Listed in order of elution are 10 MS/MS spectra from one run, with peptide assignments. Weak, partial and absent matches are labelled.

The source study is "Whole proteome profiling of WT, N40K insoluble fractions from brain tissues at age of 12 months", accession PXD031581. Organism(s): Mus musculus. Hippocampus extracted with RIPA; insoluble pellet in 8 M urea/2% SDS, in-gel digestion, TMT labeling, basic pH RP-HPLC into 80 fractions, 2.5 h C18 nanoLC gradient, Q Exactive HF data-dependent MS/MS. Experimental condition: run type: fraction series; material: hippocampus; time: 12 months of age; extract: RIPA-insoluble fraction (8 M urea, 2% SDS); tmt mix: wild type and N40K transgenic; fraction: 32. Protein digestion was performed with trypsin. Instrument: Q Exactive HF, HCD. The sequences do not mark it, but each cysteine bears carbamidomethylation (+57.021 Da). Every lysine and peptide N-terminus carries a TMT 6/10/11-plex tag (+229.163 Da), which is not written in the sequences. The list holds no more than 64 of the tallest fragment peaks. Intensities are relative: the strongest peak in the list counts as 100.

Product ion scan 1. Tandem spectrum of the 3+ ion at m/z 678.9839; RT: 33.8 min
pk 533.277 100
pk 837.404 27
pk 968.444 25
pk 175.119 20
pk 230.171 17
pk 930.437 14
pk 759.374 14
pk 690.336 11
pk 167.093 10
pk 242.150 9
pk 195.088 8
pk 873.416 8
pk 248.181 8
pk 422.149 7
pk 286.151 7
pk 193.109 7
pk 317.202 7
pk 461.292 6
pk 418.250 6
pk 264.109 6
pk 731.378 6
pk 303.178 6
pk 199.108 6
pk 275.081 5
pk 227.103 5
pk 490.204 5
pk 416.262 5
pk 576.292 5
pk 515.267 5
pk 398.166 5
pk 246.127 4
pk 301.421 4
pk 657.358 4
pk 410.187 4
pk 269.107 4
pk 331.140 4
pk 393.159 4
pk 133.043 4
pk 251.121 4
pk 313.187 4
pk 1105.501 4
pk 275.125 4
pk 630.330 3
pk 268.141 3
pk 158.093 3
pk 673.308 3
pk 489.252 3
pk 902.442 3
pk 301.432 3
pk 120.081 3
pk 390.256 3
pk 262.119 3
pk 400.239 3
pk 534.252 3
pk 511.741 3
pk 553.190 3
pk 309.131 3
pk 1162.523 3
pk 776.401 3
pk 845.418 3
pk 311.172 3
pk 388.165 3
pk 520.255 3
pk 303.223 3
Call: STDPENGHMFNCIQR
Probability: 0.99
Modified residues: only the fixed ones | Formula: C81[13C]4H132N25[15N]O28S2 | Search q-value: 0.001
Fragment annotation: 120.081 immonium F, 133.043 immonium C(cam), 158.093 y1-17, 167.093 internal GH-28, 175.119 y1, 195.088 internal GH, 199.108 internal PE-28, 227.103 internal PE, 230.171 cleaved tag, 242.150 internal IQ, 262.119 internal FN, 269.107 internal HM, 275.081 internal NC, 286.151 y2-17, 303.178 y2, 309.131 internal NGH, 317.202 b1, 388.165 internal NCI, 390.256 a2, 393.159 internal MFN, 398.166 internal PENG, 400.239 b2-18, 416.262 y3, 418.250 b2, 422.149 internal FNC, 515.267 b3-18, 533.277 b3, 534.252 b8^2, 553.190 internal MFNC, 576.292 y4, 630.330 b4, 673.308 b10^2, 690.336 y5, 731.378 a5, 759.374 b5, 837.404 y6, 845.418 a6, 873.416 b6, 902.442 a7, 930.437 b7, 968.444 y7, 1105.501 y8, 1162.523 y9

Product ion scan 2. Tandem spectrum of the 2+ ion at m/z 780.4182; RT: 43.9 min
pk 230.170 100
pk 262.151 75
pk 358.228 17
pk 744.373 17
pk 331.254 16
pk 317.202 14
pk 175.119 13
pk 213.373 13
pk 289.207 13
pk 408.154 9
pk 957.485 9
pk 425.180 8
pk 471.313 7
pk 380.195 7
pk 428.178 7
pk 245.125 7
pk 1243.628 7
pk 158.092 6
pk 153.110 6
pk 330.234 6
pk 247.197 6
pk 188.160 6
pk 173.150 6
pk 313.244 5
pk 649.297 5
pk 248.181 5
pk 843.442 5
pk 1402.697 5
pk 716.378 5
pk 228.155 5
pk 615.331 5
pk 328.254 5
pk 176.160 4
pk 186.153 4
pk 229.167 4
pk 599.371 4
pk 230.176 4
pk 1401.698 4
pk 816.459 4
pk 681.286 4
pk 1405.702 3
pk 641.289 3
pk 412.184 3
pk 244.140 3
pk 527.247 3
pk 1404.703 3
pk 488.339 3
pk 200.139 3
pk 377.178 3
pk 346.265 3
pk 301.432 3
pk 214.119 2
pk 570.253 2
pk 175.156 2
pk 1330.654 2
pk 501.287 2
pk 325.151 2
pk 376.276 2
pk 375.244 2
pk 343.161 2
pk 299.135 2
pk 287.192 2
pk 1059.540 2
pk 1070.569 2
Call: SPSNEVNLLDSR
Probability: 0.99
Modified residues: only the fixed ones | Formula: C62[13C]4H111N18[15N]O24 | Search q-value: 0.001
Fragment annotation: 158.092 y1-17, 175.119 y1, 230.170 cleaved tag, 244.140 y2-18, 245.125 y2-17, 262.151 y2, 289.207 a1, 299.135 internal PSN, 317.202 b1, 325.151 internal NEV-18, 343.161 internal NEV, 377.178 y3, 428.178 internal PSNE, 501.287 b3, 527.247 internal PSNEV, 615.331 b4, 641.289 internal PSNEVN, 716.378 a5, 744.373 b5, 816.459 y7, 843.442 b6, 957.485 b7, 1059.540 y9, 1070.569 b8, 1243.628 y11

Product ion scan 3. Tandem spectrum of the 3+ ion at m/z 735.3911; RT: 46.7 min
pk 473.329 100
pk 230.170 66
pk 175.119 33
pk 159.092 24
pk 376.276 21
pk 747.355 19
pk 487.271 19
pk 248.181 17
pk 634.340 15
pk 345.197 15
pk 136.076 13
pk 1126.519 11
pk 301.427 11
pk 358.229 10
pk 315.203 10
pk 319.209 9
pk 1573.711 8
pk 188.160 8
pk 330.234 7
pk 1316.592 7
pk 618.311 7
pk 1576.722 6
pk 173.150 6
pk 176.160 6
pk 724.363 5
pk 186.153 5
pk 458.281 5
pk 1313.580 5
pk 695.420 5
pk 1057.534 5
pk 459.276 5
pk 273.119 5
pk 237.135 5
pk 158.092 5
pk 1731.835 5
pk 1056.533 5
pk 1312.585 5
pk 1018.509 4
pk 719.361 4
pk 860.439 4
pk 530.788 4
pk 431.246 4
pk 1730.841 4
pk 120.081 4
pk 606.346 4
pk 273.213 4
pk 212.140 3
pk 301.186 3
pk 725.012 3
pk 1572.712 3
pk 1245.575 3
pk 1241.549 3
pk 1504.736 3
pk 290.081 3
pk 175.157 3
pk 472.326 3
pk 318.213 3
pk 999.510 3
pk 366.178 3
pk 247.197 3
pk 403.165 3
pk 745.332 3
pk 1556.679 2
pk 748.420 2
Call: QEFPREGWVEQDPK at M+1
Probability: 0.70
Fragment annotation: 120.081 immonium F, 159.092 immonium W, 230.170 cleaved tag, 330.234 a1, 358.229 b1, 376.276 y1, 459.276 a2, 473.329 y2, 487.271 b2, 606.346 a3, 634.340 b3, 999.510 b6-17, 1056.533 b7-17, 1057.534 b7-17 isotope, 1730.841 b12, 1731.835 b12 isotope

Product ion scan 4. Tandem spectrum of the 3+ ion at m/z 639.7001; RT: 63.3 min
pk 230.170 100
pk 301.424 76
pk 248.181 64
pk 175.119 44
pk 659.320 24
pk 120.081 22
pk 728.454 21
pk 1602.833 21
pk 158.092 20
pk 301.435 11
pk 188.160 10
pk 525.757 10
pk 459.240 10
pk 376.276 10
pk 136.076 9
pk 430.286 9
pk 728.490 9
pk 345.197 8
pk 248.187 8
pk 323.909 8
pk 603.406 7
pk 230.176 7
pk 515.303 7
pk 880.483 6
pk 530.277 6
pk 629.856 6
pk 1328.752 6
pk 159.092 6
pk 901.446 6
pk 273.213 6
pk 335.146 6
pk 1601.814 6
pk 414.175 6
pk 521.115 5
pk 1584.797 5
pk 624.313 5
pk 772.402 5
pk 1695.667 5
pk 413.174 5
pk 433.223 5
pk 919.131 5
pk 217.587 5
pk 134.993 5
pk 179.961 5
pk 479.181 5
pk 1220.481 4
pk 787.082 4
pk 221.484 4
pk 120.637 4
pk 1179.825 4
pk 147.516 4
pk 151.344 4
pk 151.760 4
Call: DNAELEKLIQER at M+1
Probability: 0.95
Modified residues: only the fixed ones | Formula: C77[13C]8H144N20[15N]2O27 | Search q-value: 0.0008
Fragment annotation: 158.092 y1-17, 175.119 y1, 230.170 cleaved tag, 345.197 b1, 459.240 b2, 530.277 b3, 629.856 b7^2, 659.320 b4, 772.402 b5, 901.446 b6

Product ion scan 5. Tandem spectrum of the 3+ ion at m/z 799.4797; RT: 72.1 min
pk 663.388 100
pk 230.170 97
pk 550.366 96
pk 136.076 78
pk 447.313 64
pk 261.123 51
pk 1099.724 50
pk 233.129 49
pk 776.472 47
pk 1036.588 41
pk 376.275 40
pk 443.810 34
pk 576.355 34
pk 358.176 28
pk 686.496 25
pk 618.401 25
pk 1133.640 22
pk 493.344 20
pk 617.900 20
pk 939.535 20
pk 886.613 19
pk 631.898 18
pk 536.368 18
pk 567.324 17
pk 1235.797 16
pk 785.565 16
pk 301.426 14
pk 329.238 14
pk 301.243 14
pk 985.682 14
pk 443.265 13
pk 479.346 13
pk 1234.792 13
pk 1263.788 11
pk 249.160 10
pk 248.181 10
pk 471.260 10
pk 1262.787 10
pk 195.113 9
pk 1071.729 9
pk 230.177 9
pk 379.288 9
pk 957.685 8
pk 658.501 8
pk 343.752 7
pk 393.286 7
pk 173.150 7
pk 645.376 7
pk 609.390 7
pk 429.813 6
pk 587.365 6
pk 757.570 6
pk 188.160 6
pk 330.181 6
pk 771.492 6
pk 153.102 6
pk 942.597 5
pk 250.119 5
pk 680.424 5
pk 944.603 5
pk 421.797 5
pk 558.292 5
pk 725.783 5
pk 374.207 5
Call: VKVTVNYPPYISEAK at M+1
Probability: 0.99
Modified residues: only the fixed ones | Formula: C104[13C]12H186N21[15N]3O29 | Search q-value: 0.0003
Fragment annotation: 136.076 immonium Y, 195.113 internal PP, 230.170 cleaved tag, 233.129 internal YP-28, 261.123 internal YP, 301.243 a1, 329.238 b1, 343.752 b2^2, 358.176 internal YPP, 374.207 internal PYI, 376.275 y1, 393.286 b3^2, 443.810 b4^2, 447.313 y2, 471.260 internal PPYI, 493.344 b5^2, 550.366 b6^2, 558.292 internal PPYIS, 567.324 y8^2, 576.355 y3, 631.898 b7^2, 645.376 y4-18, 658.501 a2, 663.388 y4, 680.424 b8^2, 686.496 b2, 757.570 a3, 776.472 y5, 785.565 b3, 886.613 b4, 939.535 y6, 957.685 a5, 985.682 b5, 1036.588 y7, 1071.729 a6, 1099.724 b6, 1133.640 y8, 1234.792 a7, 1235.797 a7 isotope, 1262.787 b7, 1263.788 b7 isotope

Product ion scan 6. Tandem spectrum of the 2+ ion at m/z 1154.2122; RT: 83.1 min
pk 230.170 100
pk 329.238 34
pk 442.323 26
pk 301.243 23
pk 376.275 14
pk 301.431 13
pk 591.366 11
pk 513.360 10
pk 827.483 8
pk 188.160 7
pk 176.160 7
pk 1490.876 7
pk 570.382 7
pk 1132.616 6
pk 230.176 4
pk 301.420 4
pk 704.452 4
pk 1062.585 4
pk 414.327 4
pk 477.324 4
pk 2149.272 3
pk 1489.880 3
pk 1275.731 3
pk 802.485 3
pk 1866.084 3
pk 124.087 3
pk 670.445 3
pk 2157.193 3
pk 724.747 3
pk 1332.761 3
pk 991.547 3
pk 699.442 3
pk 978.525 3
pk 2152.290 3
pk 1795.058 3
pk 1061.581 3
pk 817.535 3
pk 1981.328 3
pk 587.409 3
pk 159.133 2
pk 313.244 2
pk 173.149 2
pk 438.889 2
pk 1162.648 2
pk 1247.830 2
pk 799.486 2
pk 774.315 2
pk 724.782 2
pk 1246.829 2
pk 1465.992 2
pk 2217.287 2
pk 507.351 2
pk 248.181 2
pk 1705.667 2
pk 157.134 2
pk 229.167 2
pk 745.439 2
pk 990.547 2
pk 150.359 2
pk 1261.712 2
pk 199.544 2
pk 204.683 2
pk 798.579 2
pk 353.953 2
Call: VLAGQEYAAKIINTK at M+1
Probability: 0.99
Modified residues: only the fixed ones | Formula: C97[13C]12H183N22[15N]3O28 | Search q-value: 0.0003
Fragment annotation: 230.170 cleaved tag, 301.243 a1, 329.238 b1, 376.275 y1, 414.327 a2, 442.323 b2, 477.324 y2, 513.360 b3, 570.382 b4, 591.366 y3, 704.452 y4, 745.439 b10^2, 799.486 a6, 817.535 y5, 827.483 b6, 990.547 b7, 991.547 b7 isotope, 1061.581 b8, 1062.585 b8 isotope, 1132.616 b9, 1489.880 b10, 1490.876 b10 isotope

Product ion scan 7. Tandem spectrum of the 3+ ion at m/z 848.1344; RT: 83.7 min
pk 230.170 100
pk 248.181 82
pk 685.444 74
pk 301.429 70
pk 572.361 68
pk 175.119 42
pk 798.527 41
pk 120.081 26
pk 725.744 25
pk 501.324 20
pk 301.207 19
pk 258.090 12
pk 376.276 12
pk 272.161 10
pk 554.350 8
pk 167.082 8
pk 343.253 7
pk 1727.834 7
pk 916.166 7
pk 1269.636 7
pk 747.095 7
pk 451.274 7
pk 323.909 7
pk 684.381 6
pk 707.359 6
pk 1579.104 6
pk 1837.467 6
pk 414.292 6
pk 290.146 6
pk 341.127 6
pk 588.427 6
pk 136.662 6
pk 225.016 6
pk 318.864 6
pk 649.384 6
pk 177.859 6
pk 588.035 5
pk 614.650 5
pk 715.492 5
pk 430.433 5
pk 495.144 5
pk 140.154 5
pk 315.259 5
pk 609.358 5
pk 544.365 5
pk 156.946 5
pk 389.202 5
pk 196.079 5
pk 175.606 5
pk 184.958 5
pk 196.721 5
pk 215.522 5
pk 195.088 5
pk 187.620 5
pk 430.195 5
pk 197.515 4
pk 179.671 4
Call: ALSALLPCTVSGNEVNISPGRR at M+2
Probability: 0.75
Alternative assignments: ALSALLPCTVSGN(+0.98)EVNISPGRR at M+1 (0.05); ALSALLPCTVSGNEVN(+0.98)ISPGRR at M+1 (0.05)
The 1 Da shift has two readings: isotope or deamidation.
Fragment annotation for the first candidate: 175.119 y1, 230.170 cleaved tag, 272.161 internal LSA, 301.207 b1, 414.292 b2, 501.324 b3, 544.365 a4, 554.350 b4-18, 572.361 b4, 685.444 b5, 798.527 b6

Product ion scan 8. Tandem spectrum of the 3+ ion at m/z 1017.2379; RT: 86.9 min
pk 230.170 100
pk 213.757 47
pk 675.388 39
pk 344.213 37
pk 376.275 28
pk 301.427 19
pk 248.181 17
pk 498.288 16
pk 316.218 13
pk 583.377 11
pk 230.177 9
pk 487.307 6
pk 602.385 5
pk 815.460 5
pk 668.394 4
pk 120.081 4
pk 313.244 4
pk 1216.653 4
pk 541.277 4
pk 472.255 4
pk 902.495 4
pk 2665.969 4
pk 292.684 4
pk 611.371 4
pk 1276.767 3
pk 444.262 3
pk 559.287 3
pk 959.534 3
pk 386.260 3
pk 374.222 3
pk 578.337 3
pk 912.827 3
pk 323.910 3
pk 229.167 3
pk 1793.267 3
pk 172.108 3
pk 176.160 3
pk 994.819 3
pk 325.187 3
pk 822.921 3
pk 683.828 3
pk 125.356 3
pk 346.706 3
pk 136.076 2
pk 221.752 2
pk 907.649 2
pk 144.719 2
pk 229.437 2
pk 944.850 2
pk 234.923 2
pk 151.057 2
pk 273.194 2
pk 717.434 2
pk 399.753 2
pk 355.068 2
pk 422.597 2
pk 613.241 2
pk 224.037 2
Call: NPGLGFSISGGISGQGNPFKPSDK at M+1
Probability: 0.90
Modified residues: only the fixed ones | Formula: C128[13C]12H221N32[15N]3O40 | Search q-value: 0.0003
Fragment annotation: 120.081 immonium F, 230.170 cleaved tag, 316.218 a1, 325.187 internal PGLG, 344.213 b1, 376.275 y1, 472.255 internal PGLGF, 498.288 b3, 559.287 internal PGLGFS, 578.337 y3, 583.377 a4, 602.385 internal PFK, 611.371 b4, 668.394 b5, 675.388 y4, 815.460 b6, 902.495 b7, 1216.653 b11, 1276.767 y7

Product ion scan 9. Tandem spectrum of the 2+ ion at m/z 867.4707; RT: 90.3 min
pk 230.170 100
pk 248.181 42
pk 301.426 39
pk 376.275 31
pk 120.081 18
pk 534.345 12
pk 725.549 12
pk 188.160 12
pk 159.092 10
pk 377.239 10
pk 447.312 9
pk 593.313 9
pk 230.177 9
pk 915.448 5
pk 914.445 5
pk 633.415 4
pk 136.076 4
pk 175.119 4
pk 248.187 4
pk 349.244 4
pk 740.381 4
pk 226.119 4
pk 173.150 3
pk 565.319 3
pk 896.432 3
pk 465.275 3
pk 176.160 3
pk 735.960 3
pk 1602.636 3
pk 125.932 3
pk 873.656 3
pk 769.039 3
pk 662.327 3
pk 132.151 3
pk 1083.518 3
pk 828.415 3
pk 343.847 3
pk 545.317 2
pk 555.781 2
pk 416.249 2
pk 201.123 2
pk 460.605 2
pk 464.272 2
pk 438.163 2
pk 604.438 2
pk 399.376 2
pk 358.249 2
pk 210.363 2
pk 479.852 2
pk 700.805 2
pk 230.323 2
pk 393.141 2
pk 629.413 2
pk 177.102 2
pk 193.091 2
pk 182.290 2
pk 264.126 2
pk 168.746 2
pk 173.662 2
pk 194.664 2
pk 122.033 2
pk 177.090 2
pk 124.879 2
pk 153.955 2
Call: FSEFSSWVSAK at M+1
Probability: 0.99
Modified residues: only the fixed ones | Formula: C76[13C]8H123N15[15N]2O22 | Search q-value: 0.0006
Fragment annotation: 120.081 immonium F, 159.092 immonium W, 230.170 cleaved tag, 349.244 a1, 376.275 y1, 377.239 b1, 447.312 y2, 464.272 b2, 534.345 y3, 565.319 a3, 593.313 b3, 633.415 y4, 740.381 b4, 896.432 b6-18, 914.445 b6, 915.448 b6 isotope

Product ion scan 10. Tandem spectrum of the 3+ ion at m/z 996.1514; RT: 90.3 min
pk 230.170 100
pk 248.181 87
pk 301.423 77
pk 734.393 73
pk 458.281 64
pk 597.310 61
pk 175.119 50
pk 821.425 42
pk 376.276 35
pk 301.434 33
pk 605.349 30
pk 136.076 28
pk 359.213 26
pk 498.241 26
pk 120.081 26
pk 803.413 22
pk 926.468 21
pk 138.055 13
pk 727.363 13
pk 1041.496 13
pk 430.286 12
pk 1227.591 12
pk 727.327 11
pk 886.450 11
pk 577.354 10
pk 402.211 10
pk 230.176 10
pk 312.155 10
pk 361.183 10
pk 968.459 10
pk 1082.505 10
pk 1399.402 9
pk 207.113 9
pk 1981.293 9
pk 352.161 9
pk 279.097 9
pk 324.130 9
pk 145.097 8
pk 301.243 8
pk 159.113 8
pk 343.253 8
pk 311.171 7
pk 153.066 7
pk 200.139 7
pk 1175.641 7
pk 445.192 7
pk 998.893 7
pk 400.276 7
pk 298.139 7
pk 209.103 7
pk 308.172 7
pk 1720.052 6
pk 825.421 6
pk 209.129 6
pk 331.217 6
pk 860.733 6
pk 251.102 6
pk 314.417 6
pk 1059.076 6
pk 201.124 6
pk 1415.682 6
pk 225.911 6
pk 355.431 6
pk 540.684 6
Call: EVFESM(+15.99)NLTAYDLSVDTLDVHADR at M+1
Probability: 0.99
Modified residues: oxidation on M6 | Formula: C126[13C]4H202N31[15N]O46S | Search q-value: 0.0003
Fragment annotation: 120.081 immonium F, 136.076 immonium Y, 175.119 y1, 201.124 internal LS, 209.103 internal HA, 230.170 cleaved tag, 251.102 internal YD-28, 279.097 internal YD, 308.172 internal VHA, 324.130 internal HAD, 331.217 a1, 352.161 internal DVH, 359.213 b1, 361.183 y3, 430.286 a2, 445.192 internal DTLD, 458.281 b2, 498.241 y4, 577.354 a3, 597.310 y5, 605.349 b3, 734.393 b4, 803.413 b5-18, 821.425 b5, 825.421 y7, 926.468 y8, 968.459 b6, 1041.496 y9, 1082.505 b7, 1227.591 y11